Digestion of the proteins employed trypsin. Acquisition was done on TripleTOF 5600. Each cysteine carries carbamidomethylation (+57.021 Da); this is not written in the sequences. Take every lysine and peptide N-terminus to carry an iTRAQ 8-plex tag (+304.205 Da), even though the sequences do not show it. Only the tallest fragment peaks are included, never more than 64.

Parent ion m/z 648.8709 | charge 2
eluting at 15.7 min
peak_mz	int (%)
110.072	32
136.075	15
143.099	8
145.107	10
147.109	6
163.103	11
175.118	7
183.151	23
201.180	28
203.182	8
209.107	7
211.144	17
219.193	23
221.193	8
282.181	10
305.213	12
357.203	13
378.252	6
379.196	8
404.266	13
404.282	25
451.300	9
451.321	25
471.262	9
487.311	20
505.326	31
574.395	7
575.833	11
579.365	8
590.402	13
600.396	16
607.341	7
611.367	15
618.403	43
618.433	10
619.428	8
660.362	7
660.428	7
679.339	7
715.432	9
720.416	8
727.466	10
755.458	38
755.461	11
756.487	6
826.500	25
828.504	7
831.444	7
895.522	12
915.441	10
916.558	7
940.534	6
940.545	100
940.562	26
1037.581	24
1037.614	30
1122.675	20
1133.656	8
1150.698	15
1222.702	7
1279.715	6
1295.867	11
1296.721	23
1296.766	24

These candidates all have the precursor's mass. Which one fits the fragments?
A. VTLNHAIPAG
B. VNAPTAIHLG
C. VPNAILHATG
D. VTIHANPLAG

Answer: D

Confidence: secure
Peak identities: 940.545 b6, 618.403 b3, 110.072 immonium H, 505.326 b2, 1037.614 b7, 404.282 b1, 826.500 b5, 487.311 b2-H2O, 600.396 b3-H2O, 1150.698 b8, 611.367 b9 2+, 305.213 cleaved tag, 575.833 b8 2+, 755.461 b4, 282.181 PLA internal, 471.262 y5, 1133.656 b8-NH3, 679.339 y7